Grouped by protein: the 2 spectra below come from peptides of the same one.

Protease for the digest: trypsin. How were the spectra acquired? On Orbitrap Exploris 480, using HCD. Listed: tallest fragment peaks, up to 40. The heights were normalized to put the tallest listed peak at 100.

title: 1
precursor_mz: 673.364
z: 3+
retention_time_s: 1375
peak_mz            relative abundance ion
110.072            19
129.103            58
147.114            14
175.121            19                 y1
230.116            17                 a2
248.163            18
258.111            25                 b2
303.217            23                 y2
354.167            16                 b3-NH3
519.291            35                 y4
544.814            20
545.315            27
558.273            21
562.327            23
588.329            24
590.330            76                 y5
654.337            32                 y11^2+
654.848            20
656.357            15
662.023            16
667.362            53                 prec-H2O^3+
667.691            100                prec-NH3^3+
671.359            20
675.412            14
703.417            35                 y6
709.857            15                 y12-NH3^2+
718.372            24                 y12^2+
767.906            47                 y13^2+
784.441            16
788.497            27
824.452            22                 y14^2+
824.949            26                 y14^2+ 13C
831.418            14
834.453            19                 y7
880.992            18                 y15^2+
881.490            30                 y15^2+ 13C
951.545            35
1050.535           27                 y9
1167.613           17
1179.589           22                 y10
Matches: {"QELIVQKESEMLASEKR": "near certain"}
Another precursor seems to contribute: GLSHYLIGSVATK, 2+, precursor 673.38. Ions: 147.114 [y1], 248.163 [y2], 558.273 [b5], 562.327 [y6], 671.359 [b6], 675.412 [y7], 784.441 [b7], 788.497 [y8]

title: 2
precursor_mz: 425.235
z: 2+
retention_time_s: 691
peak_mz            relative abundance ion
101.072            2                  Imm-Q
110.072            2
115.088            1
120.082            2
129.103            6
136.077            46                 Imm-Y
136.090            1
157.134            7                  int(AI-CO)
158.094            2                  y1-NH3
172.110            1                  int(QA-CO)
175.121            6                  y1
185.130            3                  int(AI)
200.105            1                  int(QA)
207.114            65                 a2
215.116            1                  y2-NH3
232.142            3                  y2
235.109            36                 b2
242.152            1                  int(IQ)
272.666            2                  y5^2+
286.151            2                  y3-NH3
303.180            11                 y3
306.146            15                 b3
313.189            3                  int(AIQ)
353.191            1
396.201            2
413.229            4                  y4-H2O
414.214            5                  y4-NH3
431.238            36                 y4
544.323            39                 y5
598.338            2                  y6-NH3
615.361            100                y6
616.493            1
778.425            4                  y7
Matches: {"AYAIQAGR": "near certain"}

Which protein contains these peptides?
Ribonuclease Y (rny, A0A4P6HP30, Solidesulfovibrio carbinolicus).

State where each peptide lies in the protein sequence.
QELIVQKESEMLASEKR (101-117), AYAIQAGR (460-467).

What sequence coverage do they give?
Residue count: 25 covered of 519 total (5%).